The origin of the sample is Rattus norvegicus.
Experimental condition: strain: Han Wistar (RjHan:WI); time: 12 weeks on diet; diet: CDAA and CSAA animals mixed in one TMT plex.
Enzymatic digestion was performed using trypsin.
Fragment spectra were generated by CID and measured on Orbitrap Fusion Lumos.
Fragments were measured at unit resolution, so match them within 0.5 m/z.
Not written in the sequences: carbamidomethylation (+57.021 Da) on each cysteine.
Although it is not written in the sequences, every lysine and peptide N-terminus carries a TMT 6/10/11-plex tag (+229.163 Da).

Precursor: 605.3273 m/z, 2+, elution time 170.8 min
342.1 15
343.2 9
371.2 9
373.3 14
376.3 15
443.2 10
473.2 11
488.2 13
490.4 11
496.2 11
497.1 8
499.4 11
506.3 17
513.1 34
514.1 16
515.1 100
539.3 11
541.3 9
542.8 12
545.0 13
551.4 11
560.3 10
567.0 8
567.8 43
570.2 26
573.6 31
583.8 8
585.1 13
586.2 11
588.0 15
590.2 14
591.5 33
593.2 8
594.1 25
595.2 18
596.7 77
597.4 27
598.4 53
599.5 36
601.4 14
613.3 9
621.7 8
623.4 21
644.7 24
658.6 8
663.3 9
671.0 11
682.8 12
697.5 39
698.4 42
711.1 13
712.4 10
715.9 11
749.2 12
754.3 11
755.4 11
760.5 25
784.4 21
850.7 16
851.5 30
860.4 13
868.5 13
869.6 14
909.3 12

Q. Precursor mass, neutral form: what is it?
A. Mass (neutral) 1208.640 Da, computed as (m/z − 1.00728) × 2.

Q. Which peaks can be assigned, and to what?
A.
mz,ion
342.1,y2 +CY
513.1,y4 +GN
711.1,y6 +VV
499.4,b3 +IGV
598.4,b4 +V
697.5,b5 +V
754.3,b6 +G
868.5,b7 +N
851.5,b7-NH3
596.7,p-H2O++

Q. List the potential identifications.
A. IGVVVGNCY
Match probability: 98%

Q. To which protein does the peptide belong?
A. Peroxisomal bifunctional enzyme (Ehhadh, P07896), residues 468 to 476.

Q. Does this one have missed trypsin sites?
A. Zero missed sites.